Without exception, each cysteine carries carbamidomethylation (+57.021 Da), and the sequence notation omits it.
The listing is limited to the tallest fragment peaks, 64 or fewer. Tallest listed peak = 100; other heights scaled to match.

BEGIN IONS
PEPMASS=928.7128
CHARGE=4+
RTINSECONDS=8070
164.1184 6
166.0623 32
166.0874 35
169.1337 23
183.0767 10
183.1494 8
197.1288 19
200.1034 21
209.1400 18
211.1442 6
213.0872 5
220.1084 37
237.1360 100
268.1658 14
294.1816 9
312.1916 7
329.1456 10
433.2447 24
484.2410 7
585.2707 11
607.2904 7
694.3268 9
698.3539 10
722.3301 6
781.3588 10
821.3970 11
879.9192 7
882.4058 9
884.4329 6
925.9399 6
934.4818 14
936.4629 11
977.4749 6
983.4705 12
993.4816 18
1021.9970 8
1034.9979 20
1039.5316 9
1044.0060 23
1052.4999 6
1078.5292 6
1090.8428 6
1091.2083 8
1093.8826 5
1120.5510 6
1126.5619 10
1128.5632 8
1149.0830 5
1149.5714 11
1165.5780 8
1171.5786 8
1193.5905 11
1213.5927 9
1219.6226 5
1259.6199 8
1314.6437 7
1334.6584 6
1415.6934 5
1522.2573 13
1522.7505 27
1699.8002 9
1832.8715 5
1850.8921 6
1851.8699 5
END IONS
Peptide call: VHPDLCVIWVDAHTDINTPLTTSSGNLHGQPVAF
ID confidence: 99%
Next best: n/a
Elemental formula: C165H251N45O51S
Calculated mass: 3710.8151 Da
Precursor error: +1.9 ppm
Intensity explained: 55%
Cleavages seen: 18 of 33
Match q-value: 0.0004
Protein: Arginase-1 (Arg1, P07824)
Neutral mass: 3710.822 Da
Termini: one end was not made by the enzyme
Stretches of unproven order: V1-H2, P3-C6, A12-D15, P19-L20, G25-Q30, P31-A33
Annotated peaks: y1 166.0874; internal-PV-CO 169.1337; internal-PL-CO 183.1494; internal-PV 197.1288; a2 209.1400; internal-PL 211.1442; internal-PD 213.0872; b2 237.1360; internal-PVA 268.1658; internal-TPL-H2O 294.1816; internal-TPL 312.1916; y4 433.2447; internal-PDLCV 585.2707; internal-PDLCVI 698.3539; b6 722.3301; b7 821.3970; b15++ 879.9192; b8 934.4818; b16++ 936.4629; b17++ 993.4816; y10 1039.5316; b18++ 1044.0060; b30+++ 1093.8826; b9 1120.5510; y11 1126.5619; b20++ 1149.0830; y12 1213.5927; b10 1219.6226; y13 1314.6437; b11 1334.6584; y14 1415.6934

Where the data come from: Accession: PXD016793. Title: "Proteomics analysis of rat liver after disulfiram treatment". The sample was obtained from Rattus norvegicus. The study asks how long-term dietary disulfiram changes the liver proteome in relation to its anti-obesity effects. Male Sprague-Dawley rats were fed standard diet alone or supplemented with a low or high dose of disulfiram for 12 weeks (8 per group). Livers were analysed by label-free proteomics. Experimental condition: strain: Sprague-Dawley; material: liver; treatment: none (standard diet alone); dose: 0 mg/kg body weight; medium: standard diet; time: 12 weeks. The digestion used trypsin. The instrument in this experiment was Q Exactive; ions were fragmented by HCD.